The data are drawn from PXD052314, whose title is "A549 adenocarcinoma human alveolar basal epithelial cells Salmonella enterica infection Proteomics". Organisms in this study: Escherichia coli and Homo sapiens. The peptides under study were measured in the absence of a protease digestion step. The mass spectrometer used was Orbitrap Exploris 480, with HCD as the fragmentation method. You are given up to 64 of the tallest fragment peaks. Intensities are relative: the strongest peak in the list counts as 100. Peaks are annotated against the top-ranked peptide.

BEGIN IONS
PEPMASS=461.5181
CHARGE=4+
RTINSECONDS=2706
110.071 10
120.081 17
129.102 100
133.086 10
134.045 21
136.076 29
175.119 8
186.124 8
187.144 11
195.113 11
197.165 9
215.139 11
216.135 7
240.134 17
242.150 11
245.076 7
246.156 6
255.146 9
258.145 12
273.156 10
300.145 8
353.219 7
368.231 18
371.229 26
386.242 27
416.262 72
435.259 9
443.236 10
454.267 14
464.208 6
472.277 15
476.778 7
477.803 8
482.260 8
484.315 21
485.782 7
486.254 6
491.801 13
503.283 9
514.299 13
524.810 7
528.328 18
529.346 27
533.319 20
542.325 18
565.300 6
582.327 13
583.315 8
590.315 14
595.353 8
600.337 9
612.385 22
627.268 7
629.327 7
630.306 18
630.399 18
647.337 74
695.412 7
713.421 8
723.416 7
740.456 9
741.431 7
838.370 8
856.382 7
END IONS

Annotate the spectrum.
134.045 → y1 +D
503.283 → y4 +KLQ
590.315 → y5 +S
647.337 → y6 +G
258.145 → b2 +KE
371.229 → b3 +L
484.315 → b4 +I
435.259 → b7++ +QKE
491.801 → b8++ +L
542.325 → b9++ +T
245.076 → y2-NH3
486.254 → y4-NH3
629.327 → y6-H2O
630.306 → y6-NH3
240.134 → b2-H2O
353.219 → b3-H2O
533.319 → b9-H2O++
255.146 → internal GSK-H2O
273.156 → internal GSK
386.242 → internal IGSK
472.277 → internal KELT

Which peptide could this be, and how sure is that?
KELIQKELTIGSKLQD
Estimated confidence: 0.99
Other candidates: none

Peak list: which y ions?
y1, y4, y5 and y6.

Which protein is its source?
Protein S100-A6 (S100A6, P06703, Homo sapiens), residues 35 to 50.

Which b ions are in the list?
b2, b3, b4, b7, b8 and b9.

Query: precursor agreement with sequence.
-1.6 ppm, based on a calculated m/z of 461.5188.